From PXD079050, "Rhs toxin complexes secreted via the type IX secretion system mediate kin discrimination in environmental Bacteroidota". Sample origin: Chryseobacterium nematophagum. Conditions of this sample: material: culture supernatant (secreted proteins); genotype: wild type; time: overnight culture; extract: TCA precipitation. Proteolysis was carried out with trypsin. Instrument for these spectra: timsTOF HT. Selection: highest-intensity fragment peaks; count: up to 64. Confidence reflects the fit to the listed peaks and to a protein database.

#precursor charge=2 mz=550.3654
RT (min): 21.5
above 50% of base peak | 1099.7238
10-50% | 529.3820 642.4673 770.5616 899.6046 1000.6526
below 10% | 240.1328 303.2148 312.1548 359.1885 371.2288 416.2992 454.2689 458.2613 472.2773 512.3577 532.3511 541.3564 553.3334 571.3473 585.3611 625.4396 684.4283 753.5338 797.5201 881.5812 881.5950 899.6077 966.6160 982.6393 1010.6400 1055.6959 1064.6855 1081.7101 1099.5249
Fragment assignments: y2 +KR (303.2148), y3 +I (416.2992), y4 +I (529.3820), y5 +L (642.4673), y6 +K (770.5616), y7 +E (899.6046), y8 +T (1000.6526), b4 (458.2613), b5 +L (571.3473), b6 +I (684.4283), b7 +I (797.5201), y4-NH3 (512.3577), y5-NH3 (625.4396), y6-NH3 (753.5338), y7-H2O (881.5950), y8-H2O (982.6393), b3-H2O (312.1548), b5-H2O (553.3334), p-H2O^2 (541.3564), p (1099.7238), int. EKL (371.2288), int. TEKL (472.2773)
Putative peptide: VTEKLIIKR
Est. probability: 99%
Calculated monoisotopic mass: 1098.7125 Da | Precursor mass error: +3.4 ppm | Matched intensity: 90% | Bond coverage: 7 of 8 | Precursor neutral mass: 1098.716 Da